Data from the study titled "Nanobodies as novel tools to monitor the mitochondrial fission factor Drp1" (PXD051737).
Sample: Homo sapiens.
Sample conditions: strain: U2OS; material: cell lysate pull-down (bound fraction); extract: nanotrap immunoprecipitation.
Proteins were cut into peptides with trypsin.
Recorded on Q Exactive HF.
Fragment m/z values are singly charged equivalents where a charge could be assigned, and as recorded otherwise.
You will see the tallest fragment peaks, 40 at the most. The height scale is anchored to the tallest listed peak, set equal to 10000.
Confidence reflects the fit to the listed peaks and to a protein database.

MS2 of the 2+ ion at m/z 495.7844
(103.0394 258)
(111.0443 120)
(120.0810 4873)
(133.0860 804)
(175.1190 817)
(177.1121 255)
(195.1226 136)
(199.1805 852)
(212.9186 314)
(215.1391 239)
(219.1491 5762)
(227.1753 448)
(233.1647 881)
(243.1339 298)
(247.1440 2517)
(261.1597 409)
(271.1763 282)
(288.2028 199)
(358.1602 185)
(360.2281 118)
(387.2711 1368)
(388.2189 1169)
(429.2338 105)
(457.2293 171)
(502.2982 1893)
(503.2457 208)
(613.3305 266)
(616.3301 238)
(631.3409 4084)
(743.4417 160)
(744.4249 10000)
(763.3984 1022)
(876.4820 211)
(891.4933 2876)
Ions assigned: 175.1190 = y1+ | 288.2028 = y2+ | 387.2711 = y3+ | 502.2982 = y4+ | 631.3409 = y5+ | 744.4249 = y6+ | 891.4933 = y7+ | 247.1440 = b2+ | 360.2281 = b3+ | 271.1763 = y2-NH3+ | 613.3305 = y5-H2O+ | 219.1491 = a2+ | 215.1391 = internal LE-CO | 233.1647 = internal FL-CO | 243.1339 = internal LE | 261.1597 = internal FL | 358.1602 = internal LEN[+0.9840] | 457.2293 = internal LEN[+0.9840]V | 120.0810 = immonium F
What it could be:
1. VFLEN[+0.9840]VIR, probability 0.99
Elemental formula: C46H75N11O13
Calculated mass: 989.5546 Da
Mass error: -0.3 ppm
Intensity explained: 86%
Protein: Histone H4 (H4C1, P62805)